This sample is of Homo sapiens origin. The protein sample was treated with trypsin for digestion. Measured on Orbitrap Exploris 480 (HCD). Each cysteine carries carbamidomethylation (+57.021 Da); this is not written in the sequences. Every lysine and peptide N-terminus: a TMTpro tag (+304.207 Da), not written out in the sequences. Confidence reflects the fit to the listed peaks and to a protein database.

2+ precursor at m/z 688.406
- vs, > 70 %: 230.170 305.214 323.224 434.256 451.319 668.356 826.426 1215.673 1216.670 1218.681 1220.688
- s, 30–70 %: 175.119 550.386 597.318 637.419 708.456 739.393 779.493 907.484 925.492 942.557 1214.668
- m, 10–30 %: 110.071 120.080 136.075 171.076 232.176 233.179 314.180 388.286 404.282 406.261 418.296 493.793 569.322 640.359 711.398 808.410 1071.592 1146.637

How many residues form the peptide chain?
7 residues in total.

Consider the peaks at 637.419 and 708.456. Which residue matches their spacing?
The spacing comes out at 71.037. That corresponds to alanine (A), residue mass 71.037.

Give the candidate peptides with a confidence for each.
EYAASVK (prob. 99%)

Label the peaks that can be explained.
451.319  y(1)
550.386  y(2)
637.419  y(3)
708.456  y(4)
779.493  y(5)
942.557  y(6)
434.256  b(1)
597.318  b(2)
668.356  b(3)
739.393  b(4)
826.426  b(5)
925.492  b(6)
808.410  b(5)-H2O
907.484  b(6)-H2O
406.261  a(1)
569.322  a(2)
640.359  a(3)
711.398  a(4)
136.075  imm(Y)
305.214  whole tag

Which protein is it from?
Immunoglobulin heavy variable 3-49 (IGHV3-49, A0A0A0MS15), residues 80 to 86 (other genes whose proteins hold it: 1).